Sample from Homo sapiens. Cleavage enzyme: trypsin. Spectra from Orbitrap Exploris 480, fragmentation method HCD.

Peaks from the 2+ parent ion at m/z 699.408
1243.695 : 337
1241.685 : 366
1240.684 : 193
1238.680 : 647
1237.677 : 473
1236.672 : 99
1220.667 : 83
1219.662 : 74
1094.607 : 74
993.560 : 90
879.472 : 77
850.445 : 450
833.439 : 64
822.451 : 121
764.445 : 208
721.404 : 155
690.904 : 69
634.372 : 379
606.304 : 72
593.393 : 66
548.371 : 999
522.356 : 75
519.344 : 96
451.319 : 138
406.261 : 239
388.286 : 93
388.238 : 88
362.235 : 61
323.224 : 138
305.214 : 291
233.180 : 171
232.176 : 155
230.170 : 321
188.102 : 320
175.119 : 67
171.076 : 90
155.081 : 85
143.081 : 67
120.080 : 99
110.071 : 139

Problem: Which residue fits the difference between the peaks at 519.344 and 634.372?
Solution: gap=115.028; residue=aspartate (D); residue mass=115.027

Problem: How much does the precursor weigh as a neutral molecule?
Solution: 1396.801 Da, where the mass equals 2 times (m/z − 1.00728).

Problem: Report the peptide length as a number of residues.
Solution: 7 residues.

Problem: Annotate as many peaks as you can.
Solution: 451.319 = y1 +K[TMTpro], 548.371 = y2 +P, 764.445 = y4 +SE, 879.472 = y5 +D, 406.261 = b1 +[TMTpro]-T, 519.344 = b2 +L, 634.372 = b3 +D, 721.404 = b4 +S, 850.445 = b5 +E, 822.451 = a5, 305.214 = whole tag

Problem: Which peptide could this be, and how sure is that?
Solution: [TMTpro]-TLDSEPK[TMTpro] - confident, 99%

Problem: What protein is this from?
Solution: Glutamine synthetase (GLUL, P15104), residues 46 to 52.